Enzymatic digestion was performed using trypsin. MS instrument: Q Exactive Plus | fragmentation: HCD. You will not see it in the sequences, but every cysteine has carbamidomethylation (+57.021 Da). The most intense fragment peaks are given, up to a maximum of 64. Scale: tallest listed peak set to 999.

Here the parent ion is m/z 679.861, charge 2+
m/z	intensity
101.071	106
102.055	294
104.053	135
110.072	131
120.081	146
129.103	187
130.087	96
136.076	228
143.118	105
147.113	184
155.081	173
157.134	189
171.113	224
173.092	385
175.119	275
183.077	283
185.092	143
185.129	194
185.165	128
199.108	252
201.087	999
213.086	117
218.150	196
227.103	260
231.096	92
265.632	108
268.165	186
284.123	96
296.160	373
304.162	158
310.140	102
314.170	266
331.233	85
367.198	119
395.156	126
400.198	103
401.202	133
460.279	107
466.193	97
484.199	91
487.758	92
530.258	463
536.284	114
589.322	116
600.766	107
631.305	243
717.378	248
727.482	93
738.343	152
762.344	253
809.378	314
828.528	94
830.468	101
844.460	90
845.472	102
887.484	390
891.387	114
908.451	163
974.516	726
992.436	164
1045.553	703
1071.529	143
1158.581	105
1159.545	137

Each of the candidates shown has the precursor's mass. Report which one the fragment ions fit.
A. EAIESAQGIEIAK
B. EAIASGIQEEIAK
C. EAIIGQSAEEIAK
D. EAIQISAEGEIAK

The answer is B, EAIASGIQEEIAK. The counts of b and y ions that match are 7 for A, 13 for B, 8 for C and 8 for D.

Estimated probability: 99%
Interpreted peaks: y(1) at 147.113; y(2) at 218.150; y(3) at 331.233; y(4) at 460.279; y(5) at 589.322; y(6) at 717.378; y(7) at 830.468; y(8) at 887.484; y(9) at 974.516; y(9)^2 at 487.758; y(10) at 1045.553; b(2) at 201.087; b(3) at 314.170; y(1)-H2O at 129.103; y(1)-NH3 at 130.087; b(2)-H2O at 183.077; b(3)-H2O at 296.160; b(4)-H2O at 367.198; a(1) at 102.055; a(2) at 173.092; GI-CO internal at 143.118; AI-CO internal at 157.134; GI internal at 171.113; AI internal at 185.129; imm. Q at 101.071